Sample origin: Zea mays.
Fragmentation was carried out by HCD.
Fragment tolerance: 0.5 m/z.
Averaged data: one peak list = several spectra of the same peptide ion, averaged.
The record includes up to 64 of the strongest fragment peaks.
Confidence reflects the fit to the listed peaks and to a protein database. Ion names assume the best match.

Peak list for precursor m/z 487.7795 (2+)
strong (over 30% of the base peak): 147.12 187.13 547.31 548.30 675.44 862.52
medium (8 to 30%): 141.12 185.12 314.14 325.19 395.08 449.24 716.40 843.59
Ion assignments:
  147.12 y1 +K
  547.31 y5
  675.44 y6 +Q
  843.59 y8-H2O
  548.30 y5 iso1
Leading candidate: LSVQVSDVK
Reliability: highly likely, 90%
Modifications: none | Chemical formula: C42H75N11O15 | Monoisotopic mass: 973.5444 Da | Explained intensity: 61% | Bonds covered: 3 of 8